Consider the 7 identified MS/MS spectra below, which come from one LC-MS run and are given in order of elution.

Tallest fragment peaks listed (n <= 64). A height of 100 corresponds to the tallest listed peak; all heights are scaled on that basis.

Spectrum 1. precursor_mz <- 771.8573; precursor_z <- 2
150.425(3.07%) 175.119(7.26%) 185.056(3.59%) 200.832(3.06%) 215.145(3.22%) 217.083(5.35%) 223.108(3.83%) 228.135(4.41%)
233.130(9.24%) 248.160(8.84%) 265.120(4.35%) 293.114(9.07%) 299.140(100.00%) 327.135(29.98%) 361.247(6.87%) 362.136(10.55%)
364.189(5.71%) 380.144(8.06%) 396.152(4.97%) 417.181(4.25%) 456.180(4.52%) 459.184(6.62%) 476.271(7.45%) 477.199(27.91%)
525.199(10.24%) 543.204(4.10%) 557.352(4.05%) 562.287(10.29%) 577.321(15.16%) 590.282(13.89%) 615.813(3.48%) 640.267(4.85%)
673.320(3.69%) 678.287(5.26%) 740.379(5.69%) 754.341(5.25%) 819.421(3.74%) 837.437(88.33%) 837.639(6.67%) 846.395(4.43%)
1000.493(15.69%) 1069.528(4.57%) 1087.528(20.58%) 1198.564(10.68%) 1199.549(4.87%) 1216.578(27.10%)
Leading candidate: YYESYPYTDITK (very strong)
Error: +4.8 ppm
Matched intensity: 81%
Order taken from the database: T11-K12
Peak identities: 217.08 (internal ES) | 248.16 (y2+) | 265.12 (internal YT) | 293.11 (internal YE) | 299.14 (a2+) | 327.14 (b2+) | 361.25 (y3+) | 362.14 (internal YES-H2O) | 380.14 (internal YES) | 456.18 (b3+) | 476.27 (y4+) | 477.20 (internal ESYP) | 525.20 (b4-H2O+) | 543.20 (b4+) | 577.32 (y5+) | 590.28 (internal PYTDI) | 740.38 (y6+) | 819.42 (y7-H2O+) | 837.44 (y7+) | 1000.49 (y8+) | 1069.53 (y9-H2O+) | 1087.53 (y9+) | 1198.56 (y10-H2O+) | 1199.55 (y10-NH3+) | 1216.58 (y10+)

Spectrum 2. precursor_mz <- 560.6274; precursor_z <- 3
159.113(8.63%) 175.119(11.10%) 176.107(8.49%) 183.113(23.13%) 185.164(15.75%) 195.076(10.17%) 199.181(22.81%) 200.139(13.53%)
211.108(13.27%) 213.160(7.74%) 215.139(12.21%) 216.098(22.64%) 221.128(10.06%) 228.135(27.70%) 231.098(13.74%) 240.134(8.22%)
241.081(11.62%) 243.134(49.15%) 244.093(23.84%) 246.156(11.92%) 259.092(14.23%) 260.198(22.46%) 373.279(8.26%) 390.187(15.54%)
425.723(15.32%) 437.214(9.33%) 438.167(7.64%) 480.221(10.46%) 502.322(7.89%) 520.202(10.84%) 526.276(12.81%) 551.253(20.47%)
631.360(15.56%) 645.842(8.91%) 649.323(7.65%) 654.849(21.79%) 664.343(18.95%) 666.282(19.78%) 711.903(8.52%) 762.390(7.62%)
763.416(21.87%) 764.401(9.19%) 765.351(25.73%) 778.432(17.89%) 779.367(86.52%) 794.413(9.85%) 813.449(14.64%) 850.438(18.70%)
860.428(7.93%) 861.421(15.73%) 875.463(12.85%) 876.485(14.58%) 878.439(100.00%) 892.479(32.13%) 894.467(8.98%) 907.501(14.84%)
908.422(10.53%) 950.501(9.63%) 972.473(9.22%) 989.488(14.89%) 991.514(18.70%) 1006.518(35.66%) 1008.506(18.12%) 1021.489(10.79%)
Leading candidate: EEIGTVTHYLYNIK (strong)
Error: +2.2 ppm
Matched intensity: 12%
Order taken from the database: G4-V6, Y9-N12, I13-K14
Peak identities: 231.10 (a2+) | 241.08 (b2-H2O+) | 259.09 (b2+) | 260.20 (y2+) | 526.28 (y8++) | 645.84 (y11-H2O++) | 654.85 (y11++) | 813.45 (y6+) | 950.50 (y7+)

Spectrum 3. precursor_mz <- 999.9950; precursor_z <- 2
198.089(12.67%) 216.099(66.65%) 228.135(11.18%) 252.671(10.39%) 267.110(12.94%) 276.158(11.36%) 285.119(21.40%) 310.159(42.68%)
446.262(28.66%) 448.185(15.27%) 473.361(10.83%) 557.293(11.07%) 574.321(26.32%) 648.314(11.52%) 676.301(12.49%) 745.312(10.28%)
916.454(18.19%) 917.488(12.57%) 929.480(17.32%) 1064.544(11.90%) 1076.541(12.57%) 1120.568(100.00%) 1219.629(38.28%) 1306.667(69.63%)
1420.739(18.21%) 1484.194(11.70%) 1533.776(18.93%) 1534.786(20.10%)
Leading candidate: NTSYNLSVGFENVQGLEK (strong)
Error: +3.0 ppm
Matched intensity: 70%
Order taken from the database: N1-T2, S3-Y4, N5-L6, G9-V13, G15-L16, E17-K18
Peak identities: 198.09 (b2-H2O+) | 216.10 (b2+) | 228.14 (internal NL) | 276.16 (y2+) | 285.12 (b3-H2O+) | 446.26 (y4+) | 448.19 (b4-H2O+) | 557.29 (y5-NH3+) | 574.32 (y5+) | 676.30 (b6-NH3+) | 1120.57 (y10+) | 1219.63 (y11+) | 1306.67 (y12+) | 1533.78 (y14+) | 1534.79 (y14+ M+1)

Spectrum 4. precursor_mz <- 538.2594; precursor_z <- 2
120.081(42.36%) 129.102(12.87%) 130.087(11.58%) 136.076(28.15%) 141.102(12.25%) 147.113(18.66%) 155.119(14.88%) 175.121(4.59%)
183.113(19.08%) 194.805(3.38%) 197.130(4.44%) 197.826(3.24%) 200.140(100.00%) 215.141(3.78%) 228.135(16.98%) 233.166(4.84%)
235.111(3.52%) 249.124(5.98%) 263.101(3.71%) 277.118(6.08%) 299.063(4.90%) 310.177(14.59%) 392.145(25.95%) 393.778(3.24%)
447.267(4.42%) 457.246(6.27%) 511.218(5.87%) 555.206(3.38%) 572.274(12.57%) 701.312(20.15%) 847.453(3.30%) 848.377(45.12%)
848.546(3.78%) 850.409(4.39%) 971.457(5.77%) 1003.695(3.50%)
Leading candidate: NIFEDFYK (very strong)
Error: +1.9 ppm
Matched intensity: 68%
Order taken from the database: N1-I2
Peak identities: 120.08 (imm. F) | 129.10 (y1-H2O+) | 130.09 (y1-NH3+) | 136.08 (imm. Y) | 147.11 (y1+) | 200.14 (a2+) | 228.14 (b2+) | 249.12 (internal FE-CO) | 263.10 (internal DF) | 277.12 (internal FE) | 310.18 (y2+) | 392.15 (internal FED) | 457.25 (y3+) | 555.21 (internal EDFY) | 572.27 (y4+) | 701.31 (y5+)

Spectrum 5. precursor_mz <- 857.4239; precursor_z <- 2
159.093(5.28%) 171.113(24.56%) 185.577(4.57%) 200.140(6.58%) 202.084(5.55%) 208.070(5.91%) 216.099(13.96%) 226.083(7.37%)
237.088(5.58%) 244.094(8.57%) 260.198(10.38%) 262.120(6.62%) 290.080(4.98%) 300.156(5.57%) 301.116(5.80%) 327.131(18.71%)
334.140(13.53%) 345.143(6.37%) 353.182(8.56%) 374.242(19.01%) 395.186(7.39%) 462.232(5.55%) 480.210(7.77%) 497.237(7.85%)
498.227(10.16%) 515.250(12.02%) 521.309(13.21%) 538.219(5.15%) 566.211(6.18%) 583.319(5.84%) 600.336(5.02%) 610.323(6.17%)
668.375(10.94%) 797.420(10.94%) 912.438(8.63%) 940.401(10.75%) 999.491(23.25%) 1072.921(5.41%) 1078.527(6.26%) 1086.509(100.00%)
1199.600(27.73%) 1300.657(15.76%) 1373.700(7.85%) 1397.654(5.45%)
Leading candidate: GIENTISSDEFFNIK (very strong)
Error: +4.4 ppm
Matched intensity: 73%
Order taken from the database: G1-I2, I14-K15
Peak identities: 171.11 (b2+) | 216.10 (internal NT) | 226.08 (internal EN-H2O) | 244.09 (internal EN) | 260.20 (y2+) | 262.12 (internal FN) | 300.16 (b3+) | 327.13 (internal ENT-H2O) | 345.14 (internal ENT) | 374.24 (y3+) | 497.24 (b5-H2O+) | 498.23 (b5-NH3+) | 515.25 (b5+) | 521.31 (y4+) | 610.32 (b6-H2O+) | 668.38 (y5+) | 797.42 (y6+) | 912.44 (y7+) | 999.49 (y8+) | 1086.51 (y9+) | 1199.60 (y10+) | 1300.66 (y11+) | 1397.65 (y12-NH3+)

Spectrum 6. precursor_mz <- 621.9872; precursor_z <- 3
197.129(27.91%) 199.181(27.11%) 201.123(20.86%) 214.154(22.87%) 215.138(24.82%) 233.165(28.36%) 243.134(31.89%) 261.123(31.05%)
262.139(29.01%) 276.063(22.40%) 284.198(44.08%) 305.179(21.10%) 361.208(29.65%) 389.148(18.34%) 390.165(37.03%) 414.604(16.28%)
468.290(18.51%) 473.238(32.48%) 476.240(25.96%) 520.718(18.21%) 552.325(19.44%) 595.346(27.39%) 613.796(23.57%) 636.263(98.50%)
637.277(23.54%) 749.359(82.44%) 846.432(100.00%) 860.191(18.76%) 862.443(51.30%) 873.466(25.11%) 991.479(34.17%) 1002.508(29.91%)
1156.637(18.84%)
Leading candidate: EKLELPYELLC[+57.0215]DVDK (very strong)
Error: +3.3 ppm
Matched intensity: 55%
Order taken from the database: E1-Y7, D14-K15
Peak identities: 215.14 (internal LE-CO) | 243.13 (internal LE) | 261.12 (internal PY) | 262.14 (y2+) | 276.06 (internal C[+57.0215]D) | 361.21 (y3+) | 389.15 (internal LC[+57.0215]D) | 390.17 (internal PYE) | 476.24 (y4+) | 595.35 (b5-H2O+) | 636.26 (y5+) | 749.36 (y6+) | 862.44 (y7+) | 873.47 (b7+) | 991.48 (y8+) | 1002.51 (b8+)

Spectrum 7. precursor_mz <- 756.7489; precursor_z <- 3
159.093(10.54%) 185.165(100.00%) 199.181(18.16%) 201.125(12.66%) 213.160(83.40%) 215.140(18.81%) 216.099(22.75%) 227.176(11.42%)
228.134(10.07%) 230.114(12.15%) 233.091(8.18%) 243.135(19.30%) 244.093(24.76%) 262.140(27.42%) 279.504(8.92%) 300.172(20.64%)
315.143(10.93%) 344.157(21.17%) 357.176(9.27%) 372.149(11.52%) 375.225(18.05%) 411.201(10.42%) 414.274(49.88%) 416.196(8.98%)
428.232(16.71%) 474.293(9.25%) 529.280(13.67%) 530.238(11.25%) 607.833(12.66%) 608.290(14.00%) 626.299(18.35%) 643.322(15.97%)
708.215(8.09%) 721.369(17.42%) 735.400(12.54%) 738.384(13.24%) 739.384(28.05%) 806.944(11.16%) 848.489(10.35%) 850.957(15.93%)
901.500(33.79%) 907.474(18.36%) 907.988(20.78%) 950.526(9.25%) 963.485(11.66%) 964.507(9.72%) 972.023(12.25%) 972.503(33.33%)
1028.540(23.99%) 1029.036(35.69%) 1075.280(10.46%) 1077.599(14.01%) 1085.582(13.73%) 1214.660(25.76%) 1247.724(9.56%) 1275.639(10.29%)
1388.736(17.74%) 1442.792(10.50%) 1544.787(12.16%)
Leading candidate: VLLENSGLDIHQTLFNVIDK (very strong)
Error: +3.8 ppm
Matched intensity: 39%
Order taken from the database: V1-L2, L3-E4, N5-S6, G7-L8, D9-I10, Q12-T13, F15-N16, D19-K20
Peak identities: 185.17 (a2+) | 213.16 (b2+) | 262.14 (y2+) | 357.18 (internal LEN) | 375.23 (y3+) | 474.29 (y4+) | 607.83 (y10++) | 735.40 (y6+) | 806.94 (y14++) | 848.49 (y7+) | 907.47 (y16++) | 963.49 (y17-NH3++) | 1028.54 (y18++) | 1029.04 (y18++ M+1) | 1077.60 (y9+) | 1214.66 (y10+) | 1442.79 (y12+)

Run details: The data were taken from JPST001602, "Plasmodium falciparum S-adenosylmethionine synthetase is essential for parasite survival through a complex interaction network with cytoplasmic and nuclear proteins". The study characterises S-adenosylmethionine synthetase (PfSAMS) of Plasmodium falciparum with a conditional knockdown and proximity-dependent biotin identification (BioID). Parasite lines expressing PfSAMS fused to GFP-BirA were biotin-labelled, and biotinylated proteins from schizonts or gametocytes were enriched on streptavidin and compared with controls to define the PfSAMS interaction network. Experimental condition: organism: Plasmodium falciparum; strain: NF54; extract: streptavidin pull-down of biotinylated proteins; method: nanoLC-MS/MS Orbitrap Exploris 480 DDA positive mode. Peptides were generated by digestion with trypsin. Fragment ions were generated by HCD.